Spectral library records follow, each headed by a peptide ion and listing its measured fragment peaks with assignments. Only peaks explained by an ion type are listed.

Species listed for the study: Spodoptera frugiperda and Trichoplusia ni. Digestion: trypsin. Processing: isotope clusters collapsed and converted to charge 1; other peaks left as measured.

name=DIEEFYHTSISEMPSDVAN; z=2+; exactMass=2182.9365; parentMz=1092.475
mz	Rel. Int.	label
110.071	9	imm(H)
120.081	6	imm(F)
133.061	18	y1
136.076	4	imm(Y)
157.097	4	internal-PS-CO
167.082	3	internal-PS-H2O
171.113	4	internal-VA
185.092	10	internal-PS
187.071	10	y2-NH3
187.108	5	internal-DV-CO
201.123	23	a2
204.098	16	y2
215.102	7	internal-DV
217.082	5	internal-SE
229.118	11	b2
239.115	4	internal-HT
282.108	28	internal-PSD-H2O
286.138	4	y3-NH3
300.119	100	internal-PSD
358.161	6	b3
373.171	4	internal-SDVA
399.188	34	internal-PSDV
431.159	11	internal-MPSD
470.225	22	internal-PSDVA
487.203	11	b4
584.272	3	y6-H2O
585.251	10	y6-NH3
602.278	31	y6
634.271	6	b5
733.324	5	y7
797.337	6	b6
906.397	6	a7
934.394	16	b7
1017.427	4	b8-H2O
1035.443	20	b8
1094.475	4	a9
1104.462	19	b9-H2O
1122.473	12	b9
1207.560	4	a10
1217.545	20	b10-H2O
1235.559	11	b10
1304.578	11	b11-H2O
1322.595	6	b11
1433.620	24	b12-H2O
1451.634	27	b12
1554.674	5	a13
1564.663	5	b13-H2O
1582.672	20	b13
$$$$
Probability: 0.99